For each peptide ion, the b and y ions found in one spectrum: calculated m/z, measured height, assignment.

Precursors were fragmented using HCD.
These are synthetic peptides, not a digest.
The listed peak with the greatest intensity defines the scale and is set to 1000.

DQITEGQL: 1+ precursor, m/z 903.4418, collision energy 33
[
244.093[1000] b2
260.160[50] y2
317.182[80] y3
357.177[170] b3
446.225[30] y4
458.225[140] b4
547.272[60] y5
587.267[40] b5
644.289[30] b6
660.356[20] y6
772.347[30] b7
]

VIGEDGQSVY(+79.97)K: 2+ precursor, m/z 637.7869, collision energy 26
[
147.113[20] y1
213.160[290] b2
270.181[50] b3
390.142[80] y2
399.224[30] b4
489.211[20] y3
514.251[30] b5
531.711[90] y9 2+
576.243[80] y4
588.253[210] y10 2+
761.323[110] y6
876.350[160] y7
1005.392[40] y8
1062.414[1000] y9
1175.498[40] y10
]

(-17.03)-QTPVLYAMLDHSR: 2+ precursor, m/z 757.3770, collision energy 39
[
175.119[190] y1
213.087[10] b2
262.151[110] y2
310.140[530] b3
379.684[30] y6 2+
399.210[1000] y3
409.208[810] b4
415.203[30] y7 2+
496.735[20] y8 2+
514.237[150] y4
522.292[190] b5
553.277[10] y9 2+
627.321[170] y5
685.356[40] b6
756.393[10] b7
758.361[280] y6
829.398[620] y7
992.462[640] y8
1105.546[290] y9
1204.614[60] y10
]

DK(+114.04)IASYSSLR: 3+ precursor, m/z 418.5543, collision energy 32
[
175.119[210] y1
231.637[10] y4 2+
288.203[110] y2
315.166[10] b5 2+
358.172[160] b2
375.235[350] y3
462.267[1000] y4
471.256[220] b3
540.272[10] b9 2+
542.293[80] b4
625.330[250] y5
629.325[100] b5
712.362[330] y6
783.400[110] y7
]

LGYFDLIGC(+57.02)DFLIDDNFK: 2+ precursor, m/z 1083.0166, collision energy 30
[
147.113[80] y1
171.113[30] b2
294.181[120] y2
334.176[370] b3
408.224[240] y3
481.245[30] b4
523.251[390] y4
596.271[430] b5
638.278[650] y5
709.356[300] b6
751.362[350] y6
822.440[70] b7
864.446[200] y7
1011.515[220] y8
1126.542[120] y9
1286.572[140] y10
1343.594[1000] y11
1456.678[310] y12
1569.762[70] y13
1684.789[70] y14
]

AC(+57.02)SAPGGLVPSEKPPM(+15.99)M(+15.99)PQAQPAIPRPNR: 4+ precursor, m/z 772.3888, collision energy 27
[
232.075[200] b2
319.107[147] b3
390.144[93] b4
611.647[93] y16 3+
672.878[27] y12 2+
714.324[27] b8
726.370[53] y19 3+
758.721[1000] y20 3+
791.744[227] y21 3+
813.392[93] b9
829.438[53] y22 3+
867.453[80] y24 3+
868.440[53] y15 2+
899.804[907] y25 3+
916.967[213] y16 2+
923.483[40] y26 3+
952.493[160] y27 3+
1045.535[27] y18 2+
1137.578[347] y20 2+
]

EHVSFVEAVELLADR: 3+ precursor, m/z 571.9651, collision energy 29
[
175.119[190] y1
237.637[70] y4 2+
267.109[60] b2
290.146[180] y2
294.179[40] y5 2+
350.177[50] b6 2+
358.701[20] y6 2+
361.183[860] y3
366.177[90] b3
408.235[50] y7 2+
414.698[240] b7 2+
450.217[430] b8 2+
453.209[40] b4
474.267[1000] y4
499.751[190] b9 2+
564.272[160] b10 2+
587.351[780] y5
600.278[160] b5
620.814[30] b11 2+
699.346[270] b6
716.394[990] y6
815.462[200] y7
828.389[390] b7
886.499[100] y8
899.426[620] b8
998.494[120] b9
1015.542[40] y9
1127.537[180] b10
1240.621[30] b11
]